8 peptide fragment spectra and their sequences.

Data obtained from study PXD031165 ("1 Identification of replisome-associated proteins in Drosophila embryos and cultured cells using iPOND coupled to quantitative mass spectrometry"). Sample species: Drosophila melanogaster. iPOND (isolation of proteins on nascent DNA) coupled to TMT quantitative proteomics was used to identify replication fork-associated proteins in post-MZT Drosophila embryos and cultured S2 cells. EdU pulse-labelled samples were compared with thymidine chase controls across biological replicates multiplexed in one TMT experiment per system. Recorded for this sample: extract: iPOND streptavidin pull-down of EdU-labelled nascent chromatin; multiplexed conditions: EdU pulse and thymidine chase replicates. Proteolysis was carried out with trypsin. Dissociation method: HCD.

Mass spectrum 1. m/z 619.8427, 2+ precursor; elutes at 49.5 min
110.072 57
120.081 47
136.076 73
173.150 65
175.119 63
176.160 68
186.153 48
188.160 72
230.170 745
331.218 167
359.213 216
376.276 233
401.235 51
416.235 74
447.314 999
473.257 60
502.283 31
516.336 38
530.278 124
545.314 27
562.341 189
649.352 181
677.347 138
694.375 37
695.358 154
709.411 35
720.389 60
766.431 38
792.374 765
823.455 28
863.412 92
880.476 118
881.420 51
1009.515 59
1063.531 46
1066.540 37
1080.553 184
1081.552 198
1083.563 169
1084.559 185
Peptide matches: {"(+229.16)-EGGGFDAK(+229.16)": "confident"}
Calculated monoisotopic mass: 1237.6708 Da
Cleavages seen: 7 of 7
Annotated peaks:
immonium F	120.081
whole tag	230.170
a1	331.218
b1	359.213
y1	376.276
b2	416.235
y2	447.314
b3	473.257
a4	502.283
b4	530.278
y3-17	545.314
y3	562.341
a5	649.352
b5	677.347
y4	709.411
y5	766.431
b6	792.374
y6	823.455
b7	863.412
y7	880.476

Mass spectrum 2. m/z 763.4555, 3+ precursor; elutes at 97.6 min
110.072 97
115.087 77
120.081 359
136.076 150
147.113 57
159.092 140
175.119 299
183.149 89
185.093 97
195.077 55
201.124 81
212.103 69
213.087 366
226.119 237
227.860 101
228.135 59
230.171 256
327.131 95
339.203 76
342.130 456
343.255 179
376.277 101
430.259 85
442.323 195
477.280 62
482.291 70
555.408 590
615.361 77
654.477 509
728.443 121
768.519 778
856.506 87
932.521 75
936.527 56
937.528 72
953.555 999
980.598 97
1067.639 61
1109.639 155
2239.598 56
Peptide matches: {"(+229.16)-LVLVNPDELLPQLQQALR": "confident"}
Calculated monoisotopic mass: 2287.3467 Da
Cleavages seen: 12 of 17
Protein match: Cullin-associated NEDD8-dissociated protein 1 (Cand1, Q9VKY2)
Protein's organism: Drosophila melanogaster
Annotated peaks:
y1	175.119
internal PD-28	185.093
internal NP	212.103
internal PD	213.087
internal PQ	226.119
whole tag	230.171
internal NPD	327.131
internal LPQ	339.203
internal PDE	342.130
b1	343.255
b2	442.323
y8^2	477.280
b3	555.408
y5	615.361
b4	654.477
y6	728.443
b5	768.519
y7	856.506
y8-17	936.527
y8	953.555
b7	980.598
b8	1109.639

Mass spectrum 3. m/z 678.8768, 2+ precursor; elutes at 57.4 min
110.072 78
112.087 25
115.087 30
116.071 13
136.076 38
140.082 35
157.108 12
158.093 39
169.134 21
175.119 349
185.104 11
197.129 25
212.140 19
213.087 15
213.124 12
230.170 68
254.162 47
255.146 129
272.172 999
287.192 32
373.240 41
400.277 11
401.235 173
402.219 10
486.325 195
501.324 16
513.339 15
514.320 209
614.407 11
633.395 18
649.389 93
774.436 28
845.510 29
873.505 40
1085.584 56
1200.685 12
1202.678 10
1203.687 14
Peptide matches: {"(+229.16)-GNIYPVPDPR": "confident"}
Calculated monoisotopic mass: 1355.7400 Da
Cleavages seen: 7 of 9
Protein match: L-2-hydroxyglutarate dehydrogenase, mitochondrial (L2HGDH, Q9VJ28)
Protein's organism: Drosophila melanogaster
Annotated peaks:
immonium R-17	112.087
immonium Y	136.076
y1-18	157.108
y1-17	158.093
internal PV-28	169.134
y1	175.119
internal PV	197.129
internal PD	213.087
whole tag	230.170
y2-18	254.162
y2-17	255.146
y2	272.172
b1	287.192
a2	373.240
b2	401.235
a3	486.325
b3	514.320
b5	774.436
a6	845.510
b6	873.505
b8	1085.584

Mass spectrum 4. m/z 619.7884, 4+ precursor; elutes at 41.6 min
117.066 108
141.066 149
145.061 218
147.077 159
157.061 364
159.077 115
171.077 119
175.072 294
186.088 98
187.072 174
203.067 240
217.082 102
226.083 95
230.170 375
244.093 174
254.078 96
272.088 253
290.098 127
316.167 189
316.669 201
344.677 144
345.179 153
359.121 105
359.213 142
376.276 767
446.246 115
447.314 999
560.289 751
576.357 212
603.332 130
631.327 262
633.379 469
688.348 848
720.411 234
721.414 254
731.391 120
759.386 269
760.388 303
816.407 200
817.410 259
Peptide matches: {"(+229.16)-ESNAGAGSSDSSSSSDTSGEAK(+229.16)": "confident"}
Calculated monoisotopic mass: 2475.1251 Da
Cleavages seen: 12 of 21
Protein match: Heat shock 70 kDa protein cognate 5 (Hsc70-5, P29845)
Protein's organism: Drosophila melanogaster
Annotated peaks:
internal GS-28	117.066
internal GS	145.061
internal SS-28	147.077
internal SS-18	157.061
internal GE-28	159.077
internal SS	175.072
internal NA	186.088
internal GE	187.072
internal SD	203.067
internal DT	217.082
whole tag	230.170
internal SSD-18	272.088
internal SSD	290.098
b1	359.213
y1	376.276
b2	446.246
y2	447.314
b3	560.289
y3	576.357
a4	603.332
b4	631.327
y4	633.379
b5	688.348
y5	720.411
a6	731.391
b6	759.386
b7	816.407

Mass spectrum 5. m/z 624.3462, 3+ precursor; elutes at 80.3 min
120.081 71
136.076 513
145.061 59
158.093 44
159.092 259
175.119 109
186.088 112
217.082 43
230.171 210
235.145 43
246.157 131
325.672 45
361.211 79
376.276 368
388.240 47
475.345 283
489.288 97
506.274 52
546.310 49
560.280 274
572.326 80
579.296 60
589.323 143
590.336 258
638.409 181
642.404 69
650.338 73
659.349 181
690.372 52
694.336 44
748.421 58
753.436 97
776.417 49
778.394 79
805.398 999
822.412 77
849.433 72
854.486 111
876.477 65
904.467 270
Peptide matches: {"(+229.16)-MLDTDVITDYVK(+229.16)": "confident"}
Calculated monoisotopic mass: 1870.0163 Da
Cleavages seen: 10 of 11
Protein match: Proteasome subunit alpha type-7-1 (Prosalpha4, P22769)
Protein's organism: Drosophila melanogaster
Annotated peaks:
immonium Y	136.076
internal DT	217.082
whole tag	230.171
b1	361.211
y1	376.276
y2	475.345
b3	589.323
y3	638.409
b4	690.372
y4	753.436
b5	805.398
y5	854.486
a6	876.477
b6	904.467

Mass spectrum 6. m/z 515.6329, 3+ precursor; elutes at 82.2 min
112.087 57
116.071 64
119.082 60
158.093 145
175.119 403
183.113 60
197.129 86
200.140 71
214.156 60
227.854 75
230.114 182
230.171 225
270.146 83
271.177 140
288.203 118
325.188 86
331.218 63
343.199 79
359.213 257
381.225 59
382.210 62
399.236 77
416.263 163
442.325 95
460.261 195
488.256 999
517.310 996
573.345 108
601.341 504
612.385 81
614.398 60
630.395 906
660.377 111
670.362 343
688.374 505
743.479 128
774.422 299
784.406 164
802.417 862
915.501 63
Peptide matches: {"(+229.16)-EELSNILTQLR": "confident"}
Calculated monoisotopic mass: 1543.8773 Da
Cleavages seen: 10 of 10
Protein match: Large ribosomal subunit protein eL36 (RpL36, P49630)
Protein's organism: Drosophila melanogaster
Annotated peaks:
immonium R-17	112.087
y1-17	158.093
y1	175.119
internal TQ	230.114
whole tag	230.171
y2-17	271.177
y2	288.203
internal LTQ-18	325.188
a1	331.218
internal LTQ	343.199
b1	359.213
y3-17	399.236
y3	416.263
a2	460.261
b2	488.256
y4	517.310
a3	573.345
b3	601.341
y5-18	612.385
y5	630.395
a4	660.377
b4-18	670.362
b4	688.374
y6	743.479
a5	774.422
b5-18	784.406
b5	802.417
b6	915.501

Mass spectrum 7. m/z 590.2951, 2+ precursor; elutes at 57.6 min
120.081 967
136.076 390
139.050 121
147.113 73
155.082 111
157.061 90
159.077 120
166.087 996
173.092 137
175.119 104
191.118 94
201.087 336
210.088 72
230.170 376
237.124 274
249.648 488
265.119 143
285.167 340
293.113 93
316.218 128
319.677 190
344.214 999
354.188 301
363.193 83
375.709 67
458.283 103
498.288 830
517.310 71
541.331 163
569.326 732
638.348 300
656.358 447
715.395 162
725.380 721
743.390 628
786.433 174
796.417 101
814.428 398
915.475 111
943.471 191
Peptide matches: {"(+229.16)-NPGASSAEAF": "confident"}
Calculated monoisotopic mass: 1178.5771 Da
Cleavages seen: 8 of 9
Protein match: GH19483p (Dmel\CG9581, Q9W5W7)
Protein's organism: Drosophila melanogaster
Annotated peaks:
immonium F	120.081
internal PG	155.082
internal AS	159.077
y1	166.087
internal AE-28	173.092
internal AE	201.087
whole tag	230.170
y2	237.124
a1	316.218
b1	344.214
b3	498.288
a4	541.331
b4	569.326
b5-18	638.348
b5	656.358
a6	715.395
b6-18	725.380
b6	743.390
a7	786.433
b7-18	796.417
b7	814.428
a8	915.475
b8	943.471

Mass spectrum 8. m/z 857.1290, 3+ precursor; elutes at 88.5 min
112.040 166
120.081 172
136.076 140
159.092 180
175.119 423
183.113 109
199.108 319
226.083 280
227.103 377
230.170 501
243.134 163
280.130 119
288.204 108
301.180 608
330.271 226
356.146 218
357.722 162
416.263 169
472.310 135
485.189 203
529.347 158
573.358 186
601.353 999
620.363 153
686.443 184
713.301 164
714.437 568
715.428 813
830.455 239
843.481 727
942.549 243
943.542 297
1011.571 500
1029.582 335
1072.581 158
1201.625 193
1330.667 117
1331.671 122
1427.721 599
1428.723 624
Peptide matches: {"(+42.01)-SNK(+229.16)IEVSLPEEELDWIQLR": "confident"}
Calculated monoisotopic mass: 2568.3638 Da
Cleavages seen: 16 of 18
Protein match: RE16337p (Dmel\CG9921, Q9VXH4)
Protein's organism: Drosophila melanogaster
Annotated peaks:
immonium W	159.092
y1	175.119
internal PE-28	199.108
b2-18	226.083
internal PE	227.103
whole tag	230.170
internal IE	243.134
y2	288.204
b3^2	301.180
internal PEE	356.146
b4^2	357.722
y3	416.263
internal NK(+229.16)	472.310
internal PEEE	485.189
y4	529.347
a3	573.358
b3	601.353
b9^2	620.363
a4	686.443
internal PEEELD	713.301
b4	714.437
y5	715.428
y6	830.455
b5	843.481
b6	942.549
y7	943.542
b7-18	1011.571
b7	1029.582
y8	1072.581
y9	1201.625
y10	1330.667
y10 isotope	1331.671
y11	1427.721
y11 isotope	1428.723